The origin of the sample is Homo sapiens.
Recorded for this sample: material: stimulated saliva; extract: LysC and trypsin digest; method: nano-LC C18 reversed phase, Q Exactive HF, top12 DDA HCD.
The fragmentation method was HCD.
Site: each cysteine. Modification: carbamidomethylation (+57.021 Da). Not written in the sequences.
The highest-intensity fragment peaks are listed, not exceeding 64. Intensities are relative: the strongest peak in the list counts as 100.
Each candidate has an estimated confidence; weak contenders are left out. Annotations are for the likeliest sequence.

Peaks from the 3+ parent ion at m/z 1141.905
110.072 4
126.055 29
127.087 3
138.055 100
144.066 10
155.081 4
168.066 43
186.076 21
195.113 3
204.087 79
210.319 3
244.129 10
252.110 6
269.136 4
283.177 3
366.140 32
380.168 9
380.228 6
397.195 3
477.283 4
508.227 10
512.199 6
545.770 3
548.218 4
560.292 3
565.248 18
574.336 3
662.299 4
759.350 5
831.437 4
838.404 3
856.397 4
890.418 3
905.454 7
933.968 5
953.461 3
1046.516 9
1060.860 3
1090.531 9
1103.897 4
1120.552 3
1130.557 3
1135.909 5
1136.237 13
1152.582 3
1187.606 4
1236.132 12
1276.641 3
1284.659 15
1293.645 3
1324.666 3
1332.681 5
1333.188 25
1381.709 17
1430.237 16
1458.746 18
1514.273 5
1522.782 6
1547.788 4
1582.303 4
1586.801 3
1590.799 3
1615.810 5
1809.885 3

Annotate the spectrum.
244.129	y2
838.404	y8
1120.552	y11
1276.641	y12
1615.810	y16
1809.885	y18
905.454	y18++
933.968	y19++
1046.516	y21++
1187.606	y24++
1236.132	y25++
1284.659	y26++
1333.188	y27++
1381.709	y28++
1430.237	y29++
1458.746	y30++
1522.782	y31++
1586.801	y32++
1103.897	y33+++
252.110	b3
380.168	b4
508.227	b5
565.248	b6
662.299	b7
759.350	b8
856.397	b9
953.461	b10
1332.681	b14
1152.582	b24++
1293.645	b27++
1590.799	b33++
1324.666	y27-NH3++
1514.273	y31-NH3++
548.218	b6-NH3
1135.909	precursor-H2O+++
1136.237	precursor-NH3+++
127.087	internal GP-CO
155.081	internal GP
195.113	internal PP
283.177	internal PGK
380.228	internal PPGK
477.283	internal PPPGK
574.336	internal PPPPGK
110.072	Imm-H

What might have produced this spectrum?
GGHQQGPPPPPPGKPQGPPPQGGRPQGPPQGQSPQ
Confidence in the match: very high